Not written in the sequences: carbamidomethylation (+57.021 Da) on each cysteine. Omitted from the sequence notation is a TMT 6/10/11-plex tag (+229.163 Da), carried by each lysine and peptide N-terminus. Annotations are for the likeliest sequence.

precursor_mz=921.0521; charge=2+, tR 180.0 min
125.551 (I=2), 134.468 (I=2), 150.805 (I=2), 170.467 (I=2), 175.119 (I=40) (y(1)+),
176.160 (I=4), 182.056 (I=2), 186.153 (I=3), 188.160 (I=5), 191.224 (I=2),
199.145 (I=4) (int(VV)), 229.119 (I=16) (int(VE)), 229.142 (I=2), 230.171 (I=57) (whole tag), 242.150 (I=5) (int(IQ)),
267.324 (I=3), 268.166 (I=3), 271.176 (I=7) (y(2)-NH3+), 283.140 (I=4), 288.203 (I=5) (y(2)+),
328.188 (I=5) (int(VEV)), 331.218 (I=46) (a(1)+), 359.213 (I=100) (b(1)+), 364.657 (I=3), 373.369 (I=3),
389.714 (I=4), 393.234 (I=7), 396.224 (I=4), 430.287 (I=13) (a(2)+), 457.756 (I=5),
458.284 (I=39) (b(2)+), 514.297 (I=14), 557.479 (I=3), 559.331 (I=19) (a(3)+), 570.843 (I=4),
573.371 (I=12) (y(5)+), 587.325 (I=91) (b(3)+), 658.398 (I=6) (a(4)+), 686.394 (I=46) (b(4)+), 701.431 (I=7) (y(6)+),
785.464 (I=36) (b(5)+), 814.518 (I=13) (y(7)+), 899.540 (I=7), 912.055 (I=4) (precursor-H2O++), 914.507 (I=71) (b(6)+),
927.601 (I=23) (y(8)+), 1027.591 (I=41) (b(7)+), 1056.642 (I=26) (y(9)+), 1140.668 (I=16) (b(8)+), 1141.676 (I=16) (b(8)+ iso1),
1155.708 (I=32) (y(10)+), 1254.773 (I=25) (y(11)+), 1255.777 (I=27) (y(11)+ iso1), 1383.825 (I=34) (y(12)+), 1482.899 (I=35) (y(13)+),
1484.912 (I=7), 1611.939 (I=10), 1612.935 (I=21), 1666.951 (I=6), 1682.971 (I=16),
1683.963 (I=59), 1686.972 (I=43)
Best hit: EVEVVEIIQATIIR (99%)
Modified residues: only the fixed ones
Molecular formula: C80[13C]4H146N19[15N]O25
Calculated mass: 1840.0873 Da
Backbone bonds with an ion: 11 of 13
Protein: Major vault protein (MVP, Q14764)
Organism: Homo sapiens
Order not fixed by the main ion series: A10-I12

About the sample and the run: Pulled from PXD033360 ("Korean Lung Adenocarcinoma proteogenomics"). Sample origin: Homo sapiens. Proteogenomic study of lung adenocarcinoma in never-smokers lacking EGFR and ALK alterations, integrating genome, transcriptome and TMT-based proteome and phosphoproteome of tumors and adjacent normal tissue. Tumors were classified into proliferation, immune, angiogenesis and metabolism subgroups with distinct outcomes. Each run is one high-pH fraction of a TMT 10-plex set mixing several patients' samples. Recorded for this sample: material: lung tissue; clinical group: never-smoker lung adenocarcinoma without EGFR or ALK alteration; extract: tryptic peptides, high-pH reversed-phase fraction, global proteome; fraction: 23. The enzyme used for digestion was trypsin. Data were collected with HCD fragmentation on Q Exactive.